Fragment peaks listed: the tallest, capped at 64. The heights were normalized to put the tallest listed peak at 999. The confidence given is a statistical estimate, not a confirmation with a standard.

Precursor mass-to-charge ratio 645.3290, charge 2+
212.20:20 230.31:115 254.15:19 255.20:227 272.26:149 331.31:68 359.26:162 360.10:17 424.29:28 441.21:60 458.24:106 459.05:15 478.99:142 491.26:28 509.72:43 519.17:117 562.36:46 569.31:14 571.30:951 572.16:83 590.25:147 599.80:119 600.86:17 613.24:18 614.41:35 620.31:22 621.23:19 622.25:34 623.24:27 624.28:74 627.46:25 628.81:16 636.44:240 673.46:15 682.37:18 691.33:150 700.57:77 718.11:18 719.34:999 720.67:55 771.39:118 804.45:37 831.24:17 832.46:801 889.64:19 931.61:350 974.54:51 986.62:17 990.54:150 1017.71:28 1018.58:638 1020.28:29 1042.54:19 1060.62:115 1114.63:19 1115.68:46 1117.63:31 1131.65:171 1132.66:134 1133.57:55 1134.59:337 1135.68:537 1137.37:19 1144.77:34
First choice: [TMT6plex]-EC[Carbamidomethyl]AELWPR
Est. probability: 99%
PTMs: a TMT 6/10/11-plex tag on the N-terminus and carbamidomethylation on C2
Chemical formula: C54[13C]4H89N14[15N]O16S
Calculated monoisotopic mass: 1288.6437 Da
Precursor error: -0.2 ppm
Intensity explained: 70%
Backbone bonds with an ion: 7 of 7
Taxon: Paratrimastix pyriformis
Precursor neutral mass: 1288.643 Da
Labelled peaks:
  255.20 y2-NH3
  272.26 y2
  331.31 a1
  359.26 b1
  360.10 b1 iso1
  441.21 y3-NH3
  458.24 y3
  459.05 y3 iso1
  491.26 a2
  519.17 b2
  562.36 a3
  571.30 y4
  572.16 y4 iso1
  590.25 b3
  636.44 prec-H2O(2+)
  691.33 a4
  700.57 y5
  719.34 b4
  771.39 y6
  804.45 a5
  832.46 b5
  931.61 y7
  990.54 a6
  1018.58 b6
  1115.68 b7

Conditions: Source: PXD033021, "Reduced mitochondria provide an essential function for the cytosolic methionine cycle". Organism of origin: Paratrimastix pyriformis. The sample: material: cells; tmt channels: differential centrifugation subcellular fractions (LOPIT). Digest: trypsin. How were the spectra acquired? On Orbitrap Fusion, using CID. Fragment masses are of low resolution, good to about 0.5 m/z.